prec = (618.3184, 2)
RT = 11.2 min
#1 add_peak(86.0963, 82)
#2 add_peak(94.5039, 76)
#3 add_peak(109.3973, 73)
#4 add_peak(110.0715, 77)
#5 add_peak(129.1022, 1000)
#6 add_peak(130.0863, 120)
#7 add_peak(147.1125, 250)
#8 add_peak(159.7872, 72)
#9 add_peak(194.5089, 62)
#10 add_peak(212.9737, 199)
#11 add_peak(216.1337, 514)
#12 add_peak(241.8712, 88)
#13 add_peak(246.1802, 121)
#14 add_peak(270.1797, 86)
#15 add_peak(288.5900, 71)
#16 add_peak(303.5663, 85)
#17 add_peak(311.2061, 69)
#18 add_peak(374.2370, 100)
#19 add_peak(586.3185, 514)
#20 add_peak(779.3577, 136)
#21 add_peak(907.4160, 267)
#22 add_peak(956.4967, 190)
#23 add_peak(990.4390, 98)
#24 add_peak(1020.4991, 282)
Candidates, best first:
1) SKLQEM(ox)EGAVK | secure
Mods: oxidation on M6
Elemental formula: C51H90N14O19S
Precursor mass error: -0.4 ppm
Intensity explained: 79%
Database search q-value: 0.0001
Organism: Bos taurus
Neutral mass: 1234.622 Da
Order not shown by the fragments: S1-K2, M6-E7, G8-A9
Peak assignments: imm(L/I) at 86.0963; y1-H2O+ at 129.1022; y1-NH3+ at 130.0863; y1+ at 147.1125; b2+ at 216.1337; y2+ at 246.1802; b3-H2O+ at 311.2061; y4+ at 374.2370; b5+ at 586.3185; y7+ at 779.3577; y8+ at 907.4160; y9-CH4SO+ at 956.4967; y9+ at 1020.4991

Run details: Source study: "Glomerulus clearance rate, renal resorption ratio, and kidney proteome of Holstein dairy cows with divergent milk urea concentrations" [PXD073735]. The sample material stems from Bos taurus. Recorded for this sample: strain: German Holstein; material: kidney cortex and medulla; medium: total mixed ration, 15% crude protein. The digesting enzyme was trypsin. For these measurements the instrument was Q Exactive HF.